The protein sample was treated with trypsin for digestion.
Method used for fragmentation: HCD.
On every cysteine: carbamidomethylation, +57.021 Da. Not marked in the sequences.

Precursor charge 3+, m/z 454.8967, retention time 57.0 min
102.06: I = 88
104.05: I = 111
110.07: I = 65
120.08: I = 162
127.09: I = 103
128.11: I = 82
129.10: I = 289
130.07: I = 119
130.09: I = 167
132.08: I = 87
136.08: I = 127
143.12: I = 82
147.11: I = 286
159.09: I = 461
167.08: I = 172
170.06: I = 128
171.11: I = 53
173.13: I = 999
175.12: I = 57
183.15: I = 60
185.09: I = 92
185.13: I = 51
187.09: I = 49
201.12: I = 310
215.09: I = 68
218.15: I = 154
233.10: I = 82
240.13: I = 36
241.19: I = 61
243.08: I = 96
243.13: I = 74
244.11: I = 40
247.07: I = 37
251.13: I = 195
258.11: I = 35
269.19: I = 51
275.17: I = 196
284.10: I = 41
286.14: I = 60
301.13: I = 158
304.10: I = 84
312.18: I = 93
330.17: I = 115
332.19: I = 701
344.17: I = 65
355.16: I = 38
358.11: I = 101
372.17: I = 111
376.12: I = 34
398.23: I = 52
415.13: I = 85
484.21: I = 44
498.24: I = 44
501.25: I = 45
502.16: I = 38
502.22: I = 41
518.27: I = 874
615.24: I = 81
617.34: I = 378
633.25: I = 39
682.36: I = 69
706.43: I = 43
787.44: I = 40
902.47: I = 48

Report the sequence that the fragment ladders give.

The uncharged mass of the precursor at m/z 454.8967 (3+) is 1361.668 Da.

The y ions, taken from the C-terminus, build up from water plus a proton (19.018):
y1 147.11: +128.09 = K
y2 218.15: +71.04 = A
y3 275.17: +57.02 = G
y4 332.19: +57.02 = G
y5 518.27: +186.08 = W
y6 617.34: +99.07 = V
y8 787.44: +170.10 = tentatively A + V, or G + L/I, order unknown
y9 902.47: +115.03 = D
Final y -> MH+: 460.21 = a gap (residues unknown)

Here is the b series, read from the N-terminus and starting from a proton (1.007):
b2 201.12: +200.11 = tentatively L/I + S, or T + V, order unknown
b3 330.17: +129.05 = E
b? 633.25: +303.08 = a gap (residues unknown)

Joining the ladders at b 330.17 and y 902.47: 131.04 = M
Joining the ladders at b 633.25 and y 787.44: 57.01 = G
Joining the ladders at b 633.25 and y 617.34: 113.09 = L/I

That gives [200.11 Da]EMDGLVWGGAK; these steps do not settle the rest. L is written for L/I.

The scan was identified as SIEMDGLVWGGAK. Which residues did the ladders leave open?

SI weighs 200.116, for the gap of 200.11.
Its calculated mass is 1361.665 Da, and the precursor gives 1361.668.

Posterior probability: 0.99
Fragment ions: 102.06 [Imm-E], 104.05 [Imm-M], 129.10 [y_1-H2O], 130.09 [y_1-NH3], 143.12 [int GL-CO], 147.11 [y_1], 159.09 [Imm-W], 171.11 [int GL], 173.13 [a_2], 201.12 [b_2], 218.15 [y_2], 243.13 [int IE], 244.11 [int WG], 247.07 [int MD], 251.13 [y_5-NH3²⁺], 275.17 [y_3], 286.14 [int DGL], 301.13 [int WGG], 304.10 [int MDG], 330.17 [b_3], 332.19 [y_4], 358.11 [int EMD-H2O], 372.17 [int WGGA], 376.12 [int EMD], 501.25 [y_5-NH3], 518.27 [y_5], 617.34 [y_6], 633.25 [b_6], 787.44 [y_8], 902.47 [y_9]